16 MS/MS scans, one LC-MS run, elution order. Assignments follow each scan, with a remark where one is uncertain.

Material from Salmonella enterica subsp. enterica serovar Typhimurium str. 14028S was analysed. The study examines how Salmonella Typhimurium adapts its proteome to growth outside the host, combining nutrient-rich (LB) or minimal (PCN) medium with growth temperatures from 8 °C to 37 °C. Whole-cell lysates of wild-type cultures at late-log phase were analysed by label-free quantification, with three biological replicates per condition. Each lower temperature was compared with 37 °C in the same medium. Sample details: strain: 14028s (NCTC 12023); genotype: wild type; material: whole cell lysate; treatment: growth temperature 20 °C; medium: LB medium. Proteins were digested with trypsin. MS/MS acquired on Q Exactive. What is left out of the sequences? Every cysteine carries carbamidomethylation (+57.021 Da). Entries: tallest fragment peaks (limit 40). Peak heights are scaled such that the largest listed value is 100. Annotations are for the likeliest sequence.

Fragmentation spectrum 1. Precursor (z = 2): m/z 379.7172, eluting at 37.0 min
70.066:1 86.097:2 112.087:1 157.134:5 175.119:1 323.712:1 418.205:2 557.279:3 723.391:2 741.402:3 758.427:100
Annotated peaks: 175.119: y1, 418.205: y4, 557.279: y5-17, 157.134: a2, 758.427: p, 86.097: L/I immonium, 112.087: R-17 immonium
Likeliest peptide: AIREGGR
Posterior probability: 90%
Alternative assignments: none
Modifications: none; Calculated monoisotopic mass: 757.4195 Da; Intensity explained: 94%; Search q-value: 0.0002; Stretches of unproven order: A1-R3, E4-G6

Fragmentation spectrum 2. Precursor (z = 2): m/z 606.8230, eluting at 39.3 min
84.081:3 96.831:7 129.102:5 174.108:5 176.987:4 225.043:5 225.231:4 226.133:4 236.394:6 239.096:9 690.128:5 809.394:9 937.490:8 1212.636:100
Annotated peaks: 809.394: b7, 937.490: b8, 129.102: y1-18, 1212.636: p, 84.081: K-17 immonium
Likeliest peptide: TFRDAFAKEK
Posterior probability: 60%
Alternative assignments: none of these 40%

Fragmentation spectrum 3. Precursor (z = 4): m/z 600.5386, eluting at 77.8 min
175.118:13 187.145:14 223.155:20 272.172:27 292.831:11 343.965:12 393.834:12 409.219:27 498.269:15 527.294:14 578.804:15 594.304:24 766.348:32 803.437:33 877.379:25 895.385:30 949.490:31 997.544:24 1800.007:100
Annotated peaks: 175.118: y1, 409.219: y3, 594.304: y5, 766.348: y7, 895.385: y8, 877.379: y8-18
Likeliest peptide: ALQGEKGVVECAYVEGDGQYAR
Posterior probability: 60%
Alternative assignments: none of these 40%

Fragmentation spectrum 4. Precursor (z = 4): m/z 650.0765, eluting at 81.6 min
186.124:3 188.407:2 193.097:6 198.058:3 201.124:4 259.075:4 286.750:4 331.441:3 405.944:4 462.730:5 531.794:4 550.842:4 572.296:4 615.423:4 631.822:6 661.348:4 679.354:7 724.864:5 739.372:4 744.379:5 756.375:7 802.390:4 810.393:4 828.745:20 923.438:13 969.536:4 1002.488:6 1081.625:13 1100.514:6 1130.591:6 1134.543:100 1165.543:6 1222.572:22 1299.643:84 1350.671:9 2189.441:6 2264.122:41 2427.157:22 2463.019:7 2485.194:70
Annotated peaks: 1134.543: y10, 631.822: y11^2+, 2264.122: y21, 2427.157: y22, 828.745: y23^3+, 1222.572: b12, 679.354: y12-18^2+, 802.390: b8-18, 201.124: internal-IS
Likeliest peptide: IGYGGDTRSDISLKPLNYENAGEK
Posterior probability: 90%
Alternative assignments: none
Modifications: none; Calculated monoisotopic mass: 2596.2769 Da; Intensity explained: 42%; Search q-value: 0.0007; Stretches of unproven order: G4-S12, P15-K24

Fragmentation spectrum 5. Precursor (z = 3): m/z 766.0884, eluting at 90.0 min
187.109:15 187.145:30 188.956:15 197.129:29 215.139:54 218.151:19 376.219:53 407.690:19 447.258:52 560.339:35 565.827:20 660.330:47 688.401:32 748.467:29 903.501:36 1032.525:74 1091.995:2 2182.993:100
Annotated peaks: 218.151: y2, 376.219: y4, 447.258: y5, 560.339: y6, 688.401: y7, 903.501: y9, 1032.525: y10, 215.139: b2, 748.467: b7, 197.129: b2-18, 187.145: a2, 187.109: internal-VS
Likeliest peptide: ITLIAHVGTVSTAESQQLASAAK
Posterior probability: 90%
Alternative assignments: none
Modifications: none; Calculated monoisotopic mass: 2295.2434 Da; Intensity explained: 69%; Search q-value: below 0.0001; Stretches of unproven order: I1-T2, L3-V7, G8-A13, S15-Q16, S20-A21, A22-K23

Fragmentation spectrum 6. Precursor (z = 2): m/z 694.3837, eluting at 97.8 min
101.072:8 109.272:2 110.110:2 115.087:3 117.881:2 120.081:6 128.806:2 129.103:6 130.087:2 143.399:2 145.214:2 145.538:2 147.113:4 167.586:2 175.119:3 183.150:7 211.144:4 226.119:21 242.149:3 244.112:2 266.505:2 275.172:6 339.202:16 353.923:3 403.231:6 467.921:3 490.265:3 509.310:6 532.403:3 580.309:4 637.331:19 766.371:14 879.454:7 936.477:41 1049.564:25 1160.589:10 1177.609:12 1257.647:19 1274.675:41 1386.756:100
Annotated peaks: 147.113: y1, 275.172: y3, 403.231: y5, 490.265: y6, 637.331: y7, 766.371: y8, 879.454: y9, 936.477: y10, 1049.564: y11, 1177.609: y12, 1274.675: y13, 211.144: b2, 339.202: b3, 509.310: b5, 129.103: y1-18, 130.087: y1-17, 1160.589: y12-17, 580.309: y12-18^2+, 1257.647: y13-17, 183.150: a2, 226.119: internal-PQ, 242.149: internal-QL, 101.072: Q immonium, 120.081: F immonium
Likeliest peptide: LPQLGIEFSGAGAK
Posterior probability: 99%
Alternative assignments: none
Modifications: none; Calculated monoisotopic mass: 1386.7507 Da; Intensity explained: 68%; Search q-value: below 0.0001; Stretches of unproven order: G10-A11, G12-A13

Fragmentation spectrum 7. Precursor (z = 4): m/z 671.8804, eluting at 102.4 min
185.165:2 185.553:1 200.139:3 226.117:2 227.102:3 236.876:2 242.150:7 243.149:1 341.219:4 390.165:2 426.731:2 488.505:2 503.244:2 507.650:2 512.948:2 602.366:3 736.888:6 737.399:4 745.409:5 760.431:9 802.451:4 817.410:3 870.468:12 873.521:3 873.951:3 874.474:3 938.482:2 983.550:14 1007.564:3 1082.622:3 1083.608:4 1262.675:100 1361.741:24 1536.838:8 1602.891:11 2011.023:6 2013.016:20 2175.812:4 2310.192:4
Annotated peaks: 602.366: y5, 760.431: y7, 873.521: y8, 1262.675: y11, 1361.741: y12, 745.409: y13^2+, 1602.891: y14, 243.149: b2, 870.468: b9, 983.550: b10, 1082.622: b11, 200.139: y3-17^2+, 736.888: y13-17^2+, 226.117: b2-17, 426.731: b9-18^2+, 227.102: internal-PE, 242.150: internal-IQ, 341.219: internal-VIQ, 390.165: internal-PEY
Likeliest peptide: NKPATLSTGLVIQVPEYLSAGEKIR
Posterior probability: 90%
Alternative assignments: none
Modifications: none; Calculated monoisotopic mass: 2683.4909 Da; Intensity explained: 72%; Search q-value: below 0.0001; Stretches of unproven order: N1-K2, P3-G9, P15-Y17, S19-A20, G21-R25

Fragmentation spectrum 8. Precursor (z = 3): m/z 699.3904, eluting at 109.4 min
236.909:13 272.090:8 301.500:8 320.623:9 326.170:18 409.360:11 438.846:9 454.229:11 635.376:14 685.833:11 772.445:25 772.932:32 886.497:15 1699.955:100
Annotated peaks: 772.445: y13^2+, 1699.955: y15, 326.170: b3, 454.229: b5
Likeliest peptide: [Gln->pyro-Glu]-QLTAGVFQPLDKSKLPGWK
Posterior probability: 60%
Alternative assignments: none of these 40%

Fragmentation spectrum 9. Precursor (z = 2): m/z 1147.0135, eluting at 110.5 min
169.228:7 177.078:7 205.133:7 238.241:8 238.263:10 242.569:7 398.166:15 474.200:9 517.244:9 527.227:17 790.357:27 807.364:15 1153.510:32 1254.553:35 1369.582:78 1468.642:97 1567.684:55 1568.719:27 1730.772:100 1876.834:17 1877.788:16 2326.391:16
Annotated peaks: 790.357: y7, 1153.510: y10, 1254.553: y11, 1369.582: y12, 1468.642: y13, 1567.684: y14, 1730.772: y15, 398.166: b5-18, 807.364: b8-18
Likeliest peptide: EGAASFYVVDTSEFGNSGNWR
Posterior probability: 90%
Alternative assignments: none
Modifications: none; Calculated monoisotopic mass: 2292.0083 Da; Intensity explained: 74%; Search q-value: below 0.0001; Stretches of unproven order: E1-F6, S12-F14, G15-R21

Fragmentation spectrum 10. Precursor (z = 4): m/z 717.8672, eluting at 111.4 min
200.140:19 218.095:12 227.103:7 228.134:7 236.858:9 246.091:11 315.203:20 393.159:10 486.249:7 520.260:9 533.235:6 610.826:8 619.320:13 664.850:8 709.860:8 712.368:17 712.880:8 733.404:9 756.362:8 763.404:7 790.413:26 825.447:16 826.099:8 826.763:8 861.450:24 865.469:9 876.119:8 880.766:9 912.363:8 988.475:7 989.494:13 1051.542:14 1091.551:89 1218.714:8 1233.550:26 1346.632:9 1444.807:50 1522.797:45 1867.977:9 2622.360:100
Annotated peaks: 520.260: y5, 619.320: y6, 1091.551: y10, 712.368: y13^2+, 1522.797: y14, 826.099: y22^3+, 246.091: b2, 393.159: b3, 1233.550: b10, 1346.632: b11, 200.140: y2-18, 218.095: a2
Likeliest peptide: NMFIRPTDEELVGFKPDFIVMNGAK
Posterior probability: 90%
Alternative assignments: none
Modifications: none; Calculated monoisotopic mass: 2867.4350 Da; Intensity explained: 39%; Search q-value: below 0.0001; Stretches of unproven order: N1-M2, I4-E10, G13-K15, P16-I19, M21-K25

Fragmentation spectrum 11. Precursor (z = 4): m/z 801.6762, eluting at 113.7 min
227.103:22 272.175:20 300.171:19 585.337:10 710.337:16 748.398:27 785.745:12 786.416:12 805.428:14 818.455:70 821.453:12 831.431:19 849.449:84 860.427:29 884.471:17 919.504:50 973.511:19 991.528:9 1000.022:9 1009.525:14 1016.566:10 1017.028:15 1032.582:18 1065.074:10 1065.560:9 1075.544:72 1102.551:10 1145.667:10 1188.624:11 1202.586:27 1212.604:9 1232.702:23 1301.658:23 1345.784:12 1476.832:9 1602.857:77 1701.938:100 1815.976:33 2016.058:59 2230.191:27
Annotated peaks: 818.455: y7, 919.504: y8, 1032.582: y9, 1145.667: y10, 1232.702: y11, 1345.784: y12, 1476.832: y13, 1701.938: y15, 1815.976: y16, 2016.058: y18, 1065.074: y19^2+, 785.745: y21^3+, 585.337: b5, 748.398: b6, 849.449: b7, 1075.544: b9, 1188.624: b10, 1000.022: y18-17^2+, 1301.658: y23-17^2+, 831.431: b7-18, 821.453: a7, 227.103: internal-PE
Likeliest peptide: SERVLYTPEIAENPQMLSLLTPFQNKGK
Posterior probability: 99%
Alternative assignments: none
Modifications: none; Calculated monoisotopic mass: 3202.6696 Da; Intensity explained: 66%; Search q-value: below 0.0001; Stretches of unproven order: S1-L5, P8-E9, A11-E12, P14-Q15, P22-K28

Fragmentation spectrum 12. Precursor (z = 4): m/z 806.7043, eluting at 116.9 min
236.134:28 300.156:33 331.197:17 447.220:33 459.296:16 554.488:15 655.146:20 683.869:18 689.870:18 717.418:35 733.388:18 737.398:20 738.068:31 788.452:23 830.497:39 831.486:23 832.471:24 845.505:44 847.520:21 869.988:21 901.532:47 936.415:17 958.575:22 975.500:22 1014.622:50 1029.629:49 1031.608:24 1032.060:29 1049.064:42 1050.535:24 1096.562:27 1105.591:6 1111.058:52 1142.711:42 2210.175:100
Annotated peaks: 331.197: y3, 717.418: y7, 830.497: y8, 901.532: y9, 1014.622: y10, 1049.064: b21^2+, 2210.175: b22, 1105.591: b22^2+, 737.398: b22^3+, 788.452: b15-18^2+, 300.156: internal-LGE, 447.220: internal-LGEF
Likeliest peptide: KLGEFIGVPHVLTTTSGSSANLLALTALTSPK
Posterior probability: 60%
Alternative assignments: none of these 40%

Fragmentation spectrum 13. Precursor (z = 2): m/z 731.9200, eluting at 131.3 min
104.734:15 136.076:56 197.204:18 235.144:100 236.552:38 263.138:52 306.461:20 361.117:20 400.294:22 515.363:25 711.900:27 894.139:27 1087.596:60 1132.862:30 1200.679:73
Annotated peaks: 515.363: y5, 1087.596: y10, 1200.679: y11, 263.138: b2, 235.144: a2, 136.076: Y immonium
Likeliest peptide: YVLSADIWALLAK
Posterior probability: 90%
Alternative assignments: none
Modifications: none; Calculated monoisotopic mass: 1461.8232 Da; Intensity explained: 63%; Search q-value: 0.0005; Stretches of unproven order: Y1-V2, S4-W8, A9-K13

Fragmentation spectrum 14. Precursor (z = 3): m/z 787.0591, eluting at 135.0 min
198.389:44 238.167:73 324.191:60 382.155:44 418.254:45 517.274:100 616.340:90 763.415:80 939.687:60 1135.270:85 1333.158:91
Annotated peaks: 517.274: y5, 616.340: y6, 763.415: y7, 324.191: b3
Likeliest peptide: [Gln->pyro-Glu]-QVLFTTPYYDNSALFVGQQGK
Posterior probability: 60%
Alternative assignments: none of these 40%

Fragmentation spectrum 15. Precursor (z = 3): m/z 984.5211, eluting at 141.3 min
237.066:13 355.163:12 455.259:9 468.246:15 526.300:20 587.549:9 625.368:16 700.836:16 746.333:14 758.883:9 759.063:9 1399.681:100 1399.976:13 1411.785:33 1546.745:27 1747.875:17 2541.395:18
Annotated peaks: 746.333: y6, 1399.681: y12, 1546.745: y13, 455.259: b5, 526.300: b6, 625.368: b7, 355.163: internal-PQE, 468.246: internal-PQEL
Likeliest peptide: ALQAAAVPQELISLFPVQSELSFSDYK
Posterior probability: 60%
Alternative assignments: none of these 40%

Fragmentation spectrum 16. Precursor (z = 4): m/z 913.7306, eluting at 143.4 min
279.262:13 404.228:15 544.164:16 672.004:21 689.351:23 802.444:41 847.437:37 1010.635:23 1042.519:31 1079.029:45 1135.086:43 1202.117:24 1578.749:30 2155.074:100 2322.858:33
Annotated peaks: 404.228: y4, 689.351: y7, 802.444: y8, 1042.519: b18^2+, 2155.074: b19
Likeliest peptide: RDLDESPVRITPFLDDVDALAQAGAAIIAVDGTAR
Posterior probability: 60%
Alternative assignments: none of these 40%